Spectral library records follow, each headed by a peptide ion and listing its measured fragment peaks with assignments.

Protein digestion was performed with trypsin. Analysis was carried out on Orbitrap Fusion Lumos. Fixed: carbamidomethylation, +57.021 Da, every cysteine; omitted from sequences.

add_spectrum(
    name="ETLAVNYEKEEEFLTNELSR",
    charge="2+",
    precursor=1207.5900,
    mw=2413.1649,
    mz_values=np.array([1366.6455,326.1700,1237.6029,2414.1611,1900.8944,979.5178,1623.7830,415.2172,1108.5616,344.1809,719.3670,1494.7465,397.2061,832.4510,308.1601,213.0865,1786.8518,2396.1633,231.0967,375.2332,618.3221,175.1186,1999.9675,496.2787,407.1542,514.2874,2184.0852,1883.8695,278.1137,504.2762,262.1507,1884.8403,270.1430,280.1646,285.1550,1496.7150,240.1346,129.1022,1348.6433,1036.4996,286.1766,214.1185,250.1189,1219.5828,387.2286,1349.6246,272.1716,486.2917,185.1282,1036.0085,369.2145,203.1021,1788.8293,171.1124,774.3712,611.3034,1606.7686,773.3853,195.0760,293.1133,894.4294,1177.5673,215.1390,1605.7825]),
    intensity_values=np.array([1000,907,777,679,627,606,567,526,516,486,458,457,390,359,302,289,278,232,230,203,170,162,152,147,146,131,131,121,121,119,119,117,116,114,114,112,108,103,100,99,98,93,92,89,88,86,83,80,77,72,61,59,59,59,58,58,55,55,54,54,54,52,51,50]),
    annotation=["y11","b3-H2O","y10","precursor","y15","y8","y13","b4","y9","b3","y6","y12","b4-H2O","y7","","b2-H2O","y14","","b2","y3","y5","y1","y16","b5-H2O","NYE internal","b5","y18","y15-NH3","NY internal","y4","y2","","","","AVN internal","","","","y11-H2O","","TLA internal","VN internal","NY-CO internal","y10-H2O","","y11-NH3","","a5","LA internal","y17++","","a2","","AV internal","b7-NH3","b6-NH3","y13-NH3","b7-H2O","","YE internal","","b10","TL internal","y13-H2O"]
)
Estimated probability: 0.99

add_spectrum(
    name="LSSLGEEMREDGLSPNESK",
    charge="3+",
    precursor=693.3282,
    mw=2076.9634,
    mz_values=np.array([272.1711,282.1440,973.4888,254.1476,1086.5857,1114.5594,1677.7352,1096.5475,173.1281,574.2822,175.1185,759.3607,872.4420,270.1441,1877.8427,478.2661,395.2296,496.2740,702.3264,159.0762,234.1443,300.1545,661.3152,815.4120,201.1232,982.9487,1304.5808,183.1123,644.3369,1104.4692,129.1018,1790.8173,840.3638,252.1331,341.1454,345.1763,983.4364,1491.6771,141.0652,155.1174,1047.4557,488.2014,1620.7174,428.1761,147.1121,212.1019,240.1340,591.3470,237.1225,216.1348,215.1387,1217.5442,682.3209,1105.4553,1017.4185,209.1281,601.2827,373.1713,557.2634,681.8249,847.3287,136.0755,831.4163]),
    intensity_values=np.array([1000,169,141,141,116,114,101,85,77,73,70,59,57,55,53,52,52,50,48,45,43,43,42,41,39,36,34,31,30,29,28,25,24,23,23,22,22,20,18,18,18,17,17,16,16,16,14,14,14,13,13,13,13,13,13,12,12,12,11,11,10,10,10]),
    annotation=["","LGE-H2O internal","","","","","y15","","a2","y5","","","","b3-H2O","y17","","","","","","y2","LGE internal","y6","","b2","y18++","b12","b2-H2O","","","y1-H2O","y16","","","PNE internal","y3-H2O","","y13","","","","","y14","SPNE internal","y1","","","","","y2-H2O","","","y12++ 13C","","","","","DGLS internal","y5-NH3","y12++","","","y8"]
)
Estimated probability: 0.99

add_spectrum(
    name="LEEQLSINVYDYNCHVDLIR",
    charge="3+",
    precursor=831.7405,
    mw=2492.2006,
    mz_values=np.array([1467.6655,1189.5753,1304.6011,243.1334,215.1387,1026.5157,401.2864,1680.7764,315.1658,912.4708,516.3138,752.4398,186.1235,1566.7314,240.0975,258.1080,615.3817,175.1187,173.1283,369.1395,1450.6516,201.1231,372.1760,241.0807,228.1340,136.0755,387.1504,214.1182,500.2348,414.2343,129.0657,353.1822,422.1992,288.2025,389.2019,440.2121,1793.8713,735.3268,102.0548,1567.7156,197.1282,259.0887,492.2104,1691.7546,1009.4919,371.1924,147.0764,386.2365,242.1489,214.1541,296.1962,682.3377,428.2522,1067.3896,354.1644,1478.6714,1287.5604,1863.8783,739.3286,101.0704,327.2020,456.7391,325.1877,1477.6431]),
    intensity_values=np.array([1000,635,633,406,395,322,297,284,260,225,219,217,205,192,190,182,166,150,146,138,135,123,122,112,109,109,106,105,100,91,86,71,69,61,60,52,51,50,50,49,49,46,44,43,42,42,41,39,38,38,37,35,34,33,33,32,31,30,30,30,30,29,29,28]),
    annotation=["y11","y9","y10","b2","a2","y8","y3","y13","SIN internal","y7","y4","y6","NV-CO internal","y12","EQ-H2O internal","EQ internal","y5","y1","LS-CO internal","EEQ-H2O internal","","LS internal","b3","","IN internal","imm(Y)","EEQ internal","NV internal","b4","SINV internal","","EQL-H2O internal","","y2","","","y14","","imm(E)","","","","NVYD internal","","y8-NH3","EQL internal","","","QL internal","QL-CO internal","","b6-H2O","LSIN internal","","b3-H2O","","","y15-NH3","","imm(Q)","INV internal","y7++","",""]
)
Estimated probability: 0.99

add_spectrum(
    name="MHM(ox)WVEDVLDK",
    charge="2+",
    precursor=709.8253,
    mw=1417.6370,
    mz_values=np.array([269.1059,1086.5428,262.1392,1003.5071,1287.6014,416.1412,1223.6003,1150.5425,147.1126,252.0795,352.1432,945.3598,375.2231,318.1265,241.1114,474.2915,817.4277,110.0712,718.3613,166.0612,129.1020,294.1807,130.0862,1354.6350,393.2492,1044.4230,701.2895,221.1028,344.1457,645.2808,334.1231,589.3176,417.1968,602.2183,433.1865,196.0897,881.3574,1319.6055,712.3303,677.2549,530.2198,285.0996,290.1310,226.1175,1059.5261,159.0914,980.4277,574.2305,613.2630,244.1284,776.3301,297.1562,629.2914,193.1081,245.1133,473.1808,637.2897,814.3167,229.1181,104.0522,1155.5312,398.1306,245.0772,524.2911]),
    intensity_values=np.array([1000,464,364,350,278,266,249,244,240,225,218,198,182,180,176,169,165,164,153,151,149,126,115,101,100,95,91,89,83,83,82,77,71,67,65,62,58,56,55,55,53,49,49,46,45,43,43,42,41,41,38,36,36,35,34,32,32,31,31,31,30,30,29,29]),
    annotation=["b2","y9-CH4SO","y2","y8","y10","b3","y10-CH4SO","y9","y1","","b3-CH4SO","b7","y3","","a2","y4","y7","imm(H)","y6","","y1-H2O","","y1-NH3","","","b8","b5","","VED internal","","M(ox)W internal","y5","","b4","M(ox)WV internal","","b7-CH4SO","","","","WVED internal","HM(ox) internal","","","","imm(W)","b8-CH4SO","","","y2-H2O","","","","","y2-NH3","b7++","b5-CH4SO","","VE internal","imm(M)","","b3-H2O","ED internal",""]
)
Estimated probability: 0.99